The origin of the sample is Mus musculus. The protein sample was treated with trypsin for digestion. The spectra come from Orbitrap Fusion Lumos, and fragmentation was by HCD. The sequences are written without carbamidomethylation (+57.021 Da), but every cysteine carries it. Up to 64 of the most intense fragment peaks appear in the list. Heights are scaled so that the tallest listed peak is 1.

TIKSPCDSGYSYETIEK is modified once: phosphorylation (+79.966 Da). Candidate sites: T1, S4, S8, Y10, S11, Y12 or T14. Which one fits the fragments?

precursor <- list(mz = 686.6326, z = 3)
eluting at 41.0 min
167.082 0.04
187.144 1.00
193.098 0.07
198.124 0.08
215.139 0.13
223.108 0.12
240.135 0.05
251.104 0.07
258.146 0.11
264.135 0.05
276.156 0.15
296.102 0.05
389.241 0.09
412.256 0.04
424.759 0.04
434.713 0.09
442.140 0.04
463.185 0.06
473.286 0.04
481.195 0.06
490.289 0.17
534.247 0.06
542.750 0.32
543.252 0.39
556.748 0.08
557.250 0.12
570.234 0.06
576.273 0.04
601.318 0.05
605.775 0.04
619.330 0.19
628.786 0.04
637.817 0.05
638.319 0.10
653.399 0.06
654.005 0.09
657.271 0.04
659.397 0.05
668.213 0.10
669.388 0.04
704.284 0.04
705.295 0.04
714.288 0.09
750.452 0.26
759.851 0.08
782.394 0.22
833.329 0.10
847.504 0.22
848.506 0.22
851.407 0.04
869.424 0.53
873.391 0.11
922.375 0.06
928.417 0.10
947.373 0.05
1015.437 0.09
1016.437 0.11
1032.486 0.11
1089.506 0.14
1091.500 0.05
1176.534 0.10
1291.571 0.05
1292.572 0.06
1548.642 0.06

TIKS[Phospho]PCDSGYSYETIEK, modified at S4. Ion(s) b(2) at 215.139 and y(15)++ at 922.375: match for S4, no match for T1. What is seen for y(10) at 1176.534, y(11) at 1291.571 and y(13) at 1548.642 fits S4 and does not fit S8. Ion(s) y(8) at 1032.486, y(9) at 1089.506 and y(10) at 1176.534: match for S4, no match for Y10.

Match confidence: 98%
Peaks accounted for: a(2) = 187.144 | y(7) = 869.424 | y(6) = 782.394 | y(5) = 619.330 | y(4) = 490.289 | y(2) = 276.156 | y(9) = 1089.506 | b(2) = 215.139 | internal YS-CO = 223.108 | y(2)-H2O = 258.146 | y(15)-H3PO4++ = 873.391 | y(8) = 1032.486 | b(9)-H3PO4 = 928.417 | y(10) = 1176.534 | y(3) = 389.241 | internal YS = 251.104 | internal SYET = 481.195 | y(11) iso1 = 1292.572 | y(13) = 1548.642 | y(15)++ = 922.375 | y(5)-H2O = 601.318 | y(11) = 1291.571 | b(10)-H3PO4 = 1091.500 | internal KS[Phospho] = 296.102 | b(16)-H2O++ = 947.373 | y(7)-H2O = 851.407 | b(4)-H3PO4 = 412.256